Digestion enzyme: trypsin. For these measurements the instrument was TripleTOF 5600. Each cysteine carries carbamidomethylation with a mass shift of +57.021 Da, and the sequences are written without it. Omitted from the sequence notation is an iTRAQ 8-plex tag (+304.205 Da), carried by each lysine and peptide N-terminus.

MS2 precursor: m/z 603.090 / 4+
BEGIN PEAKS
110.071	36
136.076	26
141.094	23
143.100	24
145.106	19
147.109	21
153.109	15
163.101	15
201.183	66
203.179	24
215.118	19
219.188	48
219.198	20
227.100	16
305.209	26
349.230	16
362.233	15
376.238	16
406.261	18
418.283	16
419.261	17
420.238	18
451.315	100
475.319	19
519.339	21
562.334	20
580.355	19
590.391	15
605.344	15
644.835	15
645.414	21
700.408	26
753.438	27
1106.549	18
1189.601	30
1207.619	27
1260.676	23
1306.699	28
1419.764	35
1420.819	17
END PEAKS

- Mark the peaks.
  * 451.315 = y1 +K
* 580.355 = y2 +E
* 406.261 = b1 +T
* 519.339 = b2 +I
* 590.391 = b3 +A
* 753.438 = b4 +Y
* 1207.619 = b8
* 1306.699 = b9 +V
* 1419.764 = b10 +L
* 1189.601 = b8-H2O
* 644.835 = b9-H2O^2
* 110.071 = immonium H
* 136.076 = immonium Y
* 305.209 = cleaved tag

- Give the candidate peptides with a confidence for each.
    TIAYTN[+0.9840]HTVLPEALEK, 95%

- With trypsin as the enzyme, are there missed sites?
  None.

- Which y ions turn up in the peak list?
  y1 and y2.